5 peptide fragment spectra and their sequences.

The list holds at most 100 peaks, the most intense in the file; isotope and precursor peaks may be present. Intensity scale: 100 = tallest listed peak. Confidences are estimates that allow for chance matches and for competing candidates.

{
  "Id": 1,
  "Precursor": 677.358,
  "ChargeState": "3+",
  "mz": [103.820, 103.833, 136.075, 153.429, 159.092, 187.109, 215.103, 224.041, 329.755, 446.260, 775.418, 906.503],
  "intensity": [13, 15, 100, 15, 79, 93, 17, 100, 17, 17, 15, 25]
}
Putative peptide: DVQLSHIIWYSLEGEIK - very likely
Monoisotopic mass: 2029.0520 Da
Explained peaks: {"446.260": "y4", "775.418": "y7", "215.103": "b2", "906.503": "b8", "187.109": "a2", "136.075": "immonium Y", "159.092": "immonium W"}

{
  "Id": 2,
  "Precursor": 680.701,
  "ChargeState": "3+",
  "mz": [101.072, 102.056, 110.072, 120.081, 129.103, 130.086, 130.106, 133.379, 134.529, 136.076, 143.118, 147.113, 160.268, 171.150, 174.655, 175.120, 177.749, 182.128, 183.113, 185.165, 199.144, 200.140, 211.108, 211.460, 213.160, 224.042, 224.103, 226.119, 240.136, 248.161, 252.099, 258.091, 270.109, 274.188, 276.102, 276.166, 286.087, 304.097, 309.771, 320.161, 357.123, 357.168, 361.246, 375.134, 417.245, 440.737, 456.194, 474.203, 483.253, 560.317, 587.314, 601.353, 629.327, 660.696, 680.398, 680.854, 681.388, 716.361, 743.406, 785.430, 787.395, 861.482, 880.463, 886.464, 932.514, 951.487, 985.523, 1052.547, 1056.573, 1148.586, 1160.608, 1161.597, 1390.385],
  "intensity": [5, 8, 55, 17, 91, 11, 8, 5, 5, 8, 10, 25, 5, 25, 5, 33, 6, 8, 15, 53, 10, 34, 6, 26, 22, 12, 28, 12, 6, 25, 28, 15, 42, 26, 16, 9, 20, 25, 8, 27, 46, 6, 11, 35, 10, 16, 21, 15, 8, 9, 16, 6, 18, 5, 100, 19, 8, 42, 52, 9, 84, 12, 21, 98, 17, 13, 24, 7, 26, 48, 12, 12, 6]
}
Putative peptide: QVDKGTVIFTAHGVSPEVR - near certain
Monoisotopic mass: 2039.0800 Da
Explained peaks: {"175.120": "y1", "274.188": "y2", "587.314": "y5", "743.406": "y7", "880.463": "y8", "440.737": "y8 2+", "951.487": "y9", "1052.547": "y10", "785.430": "y15 2+", "629.327": "b6", "483.253": "y4-NH3", "211.108": "b2-NH3", "101.072": "a1", "200.140": "a2", "320.161": "int. FTA", "102.056": "immonium E", "110.072": "immonium H", "120.081": "immonium F"}

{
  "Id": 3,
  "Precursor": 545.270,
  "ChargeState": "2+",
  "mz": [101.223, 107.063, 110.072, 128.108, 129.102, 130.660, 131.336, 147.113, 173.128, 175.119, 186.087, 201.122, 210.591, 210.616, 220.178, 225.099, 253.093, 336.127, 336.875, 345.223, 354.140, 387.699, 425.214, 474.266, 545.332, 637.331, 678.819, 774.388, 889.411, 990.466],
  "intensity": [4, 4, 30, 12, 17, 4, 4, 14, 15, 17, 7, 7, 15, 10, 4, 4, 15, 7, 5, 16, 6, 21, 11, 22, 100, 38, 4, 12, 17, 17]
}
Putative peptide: VTDHYEGLR - near certain
Monoisotopic mass: 1088.5251 Da
Explained peaks: {"175.119": "y1", "345.223": "y3", "474.266": "y4", "637.331": "y5", "774.388": "y6", "387.699": "y6 2+", "889.411": "y7", "990.466": "y8", "201.122": "b2", "173.128": "a2", "225.099": "int. DH-CO", "253.093": "int. DH", "336.127": "int. TDH-H2O", "354.140": "int. TDH", "110.072": "immonium H"}

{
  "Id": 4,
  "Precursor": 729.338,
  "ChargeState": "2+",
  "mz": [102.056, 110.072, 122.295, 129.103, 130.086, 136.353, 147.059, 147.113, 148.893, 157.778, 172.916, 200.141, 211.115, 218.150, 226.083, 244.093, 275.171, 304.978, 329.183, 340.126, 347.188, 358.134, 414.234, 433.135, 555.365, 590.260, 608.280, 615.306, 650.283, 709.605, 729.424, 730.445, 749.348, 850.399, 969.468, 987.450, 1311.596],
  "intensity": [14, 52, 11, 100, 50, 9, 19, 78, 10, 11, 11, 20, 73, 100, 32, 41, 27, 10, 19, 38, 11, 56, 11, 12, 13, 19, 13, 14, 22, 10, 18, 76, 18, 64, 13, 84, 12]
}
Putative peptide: ENNLHTVC[+71.0371]EEAK - very likely
Explained peaks: {"147.113": "y1", "218.150": "y2", "347.188": "y3", "650.283": "y5", "749.348": "y6", "850.399": "y7", "987.450": "y8", "244.093": "b2", "358.134": "b3", "608.280": "b5", "129.103": "y1-H2O", "130.086": "y1-NH3", "200.141": "y2-H2O", "329.183": "y3-H2O", "1311.596": "y11-NH3", "226.083": "b2-H2O", "340.126": "b3-H2O", "102.056": "a1", "110.072": "immonium H"}

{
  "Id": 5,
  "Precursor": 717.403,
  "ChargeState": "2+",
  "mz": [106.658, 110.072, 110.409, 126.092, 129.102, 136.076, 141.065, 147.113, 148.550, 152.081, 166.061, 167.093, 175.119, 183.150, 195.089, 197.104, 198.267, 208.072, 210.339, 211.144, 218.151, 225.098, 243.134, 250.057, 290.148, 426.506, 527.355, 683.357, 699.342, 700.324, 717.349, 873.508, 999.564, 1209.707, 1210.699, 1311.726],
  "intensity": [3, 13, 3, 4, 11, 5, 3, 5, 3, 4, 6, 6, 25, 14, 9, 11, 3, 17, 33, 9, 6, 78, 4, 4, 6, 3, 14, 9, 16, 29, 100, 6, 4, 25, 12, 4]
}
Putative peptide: SHPIETLEPVIAK - very likely
Monoisotopic mass: 1432.7926 Da
Explained peaks: {"147.113": "y1", "218.151": "y2", "527.355": "y5", "999.564": "y9", "1209.707": "y11", "225.098": "b2", "129.102": "y1-H2O", "197.104": "a2", "683.357": "int. PIETLE", "110.072": "immonium H"}

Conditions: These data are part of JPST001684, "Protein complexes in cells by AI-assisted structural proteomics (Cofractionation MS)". The specimen is from Bacillus subtilis subsp. subtilis str. 168. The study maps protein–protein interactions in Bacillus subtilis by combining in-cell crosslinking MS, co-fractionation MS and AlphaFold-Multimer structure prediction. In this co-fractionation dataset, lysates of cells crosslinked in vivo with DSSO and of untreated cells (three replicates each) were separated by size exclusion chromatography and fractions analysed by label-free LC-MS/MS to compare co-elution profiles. Proteolysis was carried out with trypsin. For these measurements the instrument was Q Exactive.